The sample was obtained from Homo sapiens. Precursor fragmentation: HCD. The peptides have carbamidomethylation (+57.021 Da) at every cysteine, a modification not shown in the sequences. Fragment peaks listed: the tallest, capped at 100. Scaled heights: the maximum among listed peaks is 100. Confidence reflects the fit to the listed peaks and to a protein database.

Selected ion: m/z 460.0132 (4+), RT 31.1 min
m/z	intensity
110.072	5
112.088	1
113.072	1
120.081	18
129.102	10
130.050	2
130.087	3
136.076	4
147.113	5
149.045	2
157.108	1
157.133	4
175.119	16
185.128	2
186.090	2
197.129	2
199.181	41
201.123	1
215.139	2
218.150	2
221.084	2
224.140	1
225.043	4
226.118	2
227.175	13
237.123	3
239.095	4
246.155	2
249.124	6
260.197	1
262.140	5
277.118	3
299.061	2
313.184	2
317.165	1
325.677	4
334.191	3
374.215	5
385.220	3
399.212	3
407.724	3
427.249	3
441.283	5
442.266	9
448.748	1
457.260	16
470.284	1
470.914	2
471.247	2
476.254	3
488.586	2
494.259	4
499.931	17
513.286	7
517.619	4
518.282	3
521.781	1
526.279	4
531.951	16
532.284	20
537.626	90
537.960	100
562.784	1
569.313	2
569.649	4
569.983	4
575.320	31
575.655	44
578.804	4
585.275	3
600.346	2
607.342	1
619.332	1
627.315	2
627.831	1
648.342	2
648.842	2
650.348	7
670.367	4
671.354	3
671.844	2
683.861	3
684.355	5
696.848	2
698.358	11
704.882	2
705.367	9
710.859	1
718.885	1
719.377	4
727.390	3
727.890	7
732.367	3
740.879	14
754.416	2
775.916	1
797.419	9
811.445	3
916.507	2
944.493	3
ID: ILLANRNEVFHREII (90%)
PTMs: none
Formula: C83H137N25O22
Error: -7.2 ppm
Share of listed intensity explained: 63%
Cleavages seen: 10 of 14
Protein: Glutaryl-CoA dehydrogenase, mitochondrial (GCDH, Q92947)
Annotation: 110.072: imm(H), 112.088: imm(R-NH3), 120.081: imm(F), 199.181: a2, 227.175: b2, 325.677: y5-NH3++, 334.191: y5++, 399.212: y6-NH3++, 407.724: y6++, 448.748: y7-NH3++, 457.260: y7++, 476.254: y11+++, 499.931: y12+++, 521.781: y8++, 537.626: y13+++, 537.960: y13+++ M+1, 569.313: b14+++, 569.649: b14+++ M+1, 569.983: b14+++ M+2, 575.320: y14+++, 575.655: y14+++ M+1, 578.804: y9++, 648.342: y10-NH3++, 648.842: y10-NH3++ M+1, 650.348: y5-NH3, 704.882: y11-H2O++, 705.367: y11-NH3++, 740.879: y12-NH3++, 797.419: y6-NH3